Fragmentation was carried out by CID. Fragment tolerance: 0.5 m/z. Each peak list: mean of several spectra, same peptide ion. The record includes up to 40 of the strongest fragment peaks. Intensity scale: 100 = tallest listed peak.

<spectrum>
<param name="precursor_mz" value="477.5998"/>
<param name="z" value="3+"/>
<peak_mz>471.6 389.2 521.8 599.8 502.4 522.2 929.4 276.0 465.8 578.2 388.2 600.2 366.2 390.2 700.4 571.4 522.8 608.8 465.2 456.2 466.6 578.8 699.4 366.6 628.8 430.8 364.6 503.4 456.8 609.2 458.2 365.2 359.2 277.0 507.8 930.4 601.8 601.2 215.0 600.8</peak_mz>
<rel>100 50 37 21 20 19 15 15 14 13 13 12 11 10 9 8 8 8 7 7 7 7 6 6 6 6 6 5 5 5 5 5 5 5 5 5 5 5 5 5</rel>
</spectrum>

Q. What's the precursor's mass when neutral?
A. By the relation M = (m/z − 1.00728) × 3, M is 1429.778 Da.

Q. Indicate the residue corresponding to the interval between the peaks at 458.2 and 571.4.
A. A gap of 113.2 fits leucine or isoleucine (L/I), residue mass 113.1.

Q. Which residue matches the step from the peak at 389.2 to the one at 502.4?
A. They sit 113.2 apart, and that matches leucine or isoleucine (L/I) (residue mass 113.1).

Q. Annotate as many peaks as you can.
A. y2 276.0, y3 389.2, y4 502.4, y6^2+ 366.2, y7^2+ 430.8, y10^2+ 608.8, b2 215.0, b4 458.2, b5 571.4, b6 700.4, b8 929.4, b8^2+ 465.2, b9^2+ 521.8, b10^2+ 578.2, b11^2+ 628.8, y10-18^2+ 599.8, b8-18^2+ 456.2, parent-18^3+ 471.6, y3 iso1 390.2, y4 iso1 503.4, b8 iso1 930.4

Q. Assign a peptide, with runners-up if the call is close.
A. TINEIETQILTR (prob. 0.99)

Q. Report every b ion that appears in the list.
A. b2, b4, b5, b6, b8, b9, b10 and b11.

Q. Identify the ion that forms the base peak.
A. m/z 471.6 is labelled parent-18^3+, which refers to the whole peptide after loss of water.

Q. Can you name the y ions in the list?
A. y2, y3, y4, y6, y7 and y10.

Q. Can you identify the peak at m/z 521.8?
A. At m/z 521.8 the ion is b9^2+, which denotes the first 9 residues (TINEIETQI), charge 2+.